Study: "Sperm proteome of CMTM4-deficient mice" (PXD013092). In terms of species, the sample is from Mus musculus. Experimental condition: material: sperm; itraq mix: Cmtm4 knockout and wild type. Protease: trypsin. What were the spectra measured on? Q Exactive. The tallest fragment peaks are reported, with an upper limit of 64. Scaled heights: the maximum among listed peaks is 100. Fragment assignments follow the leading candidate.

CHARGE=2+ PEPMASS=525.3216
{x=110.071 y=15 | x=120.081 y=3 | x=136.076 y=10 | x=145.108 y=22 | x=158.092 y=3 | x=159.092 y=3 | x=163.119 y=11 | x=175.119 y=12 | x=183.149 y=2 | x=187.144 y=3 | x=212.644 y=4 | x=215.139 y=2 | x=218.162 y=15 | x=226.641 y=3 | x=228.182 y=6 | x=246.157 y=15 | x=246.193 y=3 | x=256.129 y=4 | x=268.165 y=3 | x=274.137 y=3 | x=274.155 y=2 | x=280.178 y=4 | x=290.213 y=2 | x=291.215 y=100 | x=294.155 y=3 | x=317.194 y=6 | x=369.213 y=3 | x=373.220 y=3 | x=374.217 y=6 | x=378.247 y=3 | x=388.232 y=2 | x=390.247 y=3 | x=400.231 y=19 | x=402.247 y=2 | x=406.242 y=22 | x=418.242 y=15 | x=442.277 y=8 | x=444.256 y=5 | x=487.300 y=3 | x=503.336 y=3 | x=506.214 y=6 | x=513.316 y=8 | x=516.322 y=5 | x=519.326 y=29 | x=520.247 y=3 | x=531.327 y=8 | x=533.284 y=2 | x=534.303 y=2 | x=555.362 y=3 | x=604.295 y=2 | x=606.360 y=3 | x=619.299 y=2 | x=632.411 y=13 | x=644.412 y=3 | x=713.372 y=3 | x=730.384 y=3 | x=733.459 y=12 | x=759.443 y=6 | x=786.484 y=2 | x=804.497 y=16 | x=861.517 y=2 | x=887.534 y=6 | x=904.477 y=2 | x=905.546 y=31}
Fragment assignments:
145.108 intact tag
187.144 int. TI-CO
215.139 int. TI
218.162 a1
246.157 b1
291.215 y1
317.194 b2
388.232 y2-H2O
390.247 a3
400.231 b3-H2O
406.242 y2
418.242 b3
513.316 b4-H2O
516.322 prec-H2O²⁺
519.326 y3
531.327 b4
632.411 y4
644.412 b5
733.459 y5
759.443 b6
786.484 y6-H2O
804.497 y6
Likeliest peptide: (itraq4)-TATILDK(itraq4)
Estimated confidence: 90%
Other candidates: nothing close
PTMs: an iTRAQ 4-plex tag on the N-terminus and an iTRAQ 4-plex tag on K7
Mass error: -8.1 ppm
Cleavages seen: 6 of 6
Precursor neutral mass: 1048.629 Da
Stretches of unproven order: none